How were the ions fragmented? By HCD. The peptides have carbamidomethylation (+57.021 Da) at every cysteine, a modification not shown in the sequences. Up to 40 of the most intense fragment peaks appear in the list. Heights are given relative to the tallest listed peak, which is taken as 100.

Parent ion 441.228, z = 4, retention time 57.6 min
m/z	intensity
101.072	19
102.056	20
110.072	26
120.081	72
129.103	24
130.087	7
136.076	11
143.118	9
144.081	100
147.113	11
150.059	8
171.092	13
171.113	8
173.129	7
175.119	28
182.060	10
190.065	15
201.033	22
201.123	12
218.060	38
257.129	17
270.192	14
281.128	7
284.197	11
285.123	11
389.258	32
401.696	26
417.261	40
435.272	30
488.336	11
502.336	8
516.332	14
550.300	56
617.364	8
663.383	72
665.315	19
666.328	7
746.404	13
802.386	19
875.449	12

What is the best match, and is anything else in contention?
  RLFVEDSIHDEFVR (99%)

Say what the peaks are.
175.119 y1; 550.300 y4; 802.386 y6; 401.696 y6 2+; 270.192 b2; 417.261 b3; 516.332 b4; 488.336 a4; 102.056 imm. E; 110.072 imm. H; 120.081 imm. F

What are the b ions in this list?
b2, b3 and b4.

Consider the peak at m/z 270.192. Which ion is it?
At m/z 270.192: b2, corresponding to the first 2 residues (RL), charge 1+.

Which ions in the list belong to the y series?
y1, y4 and y6.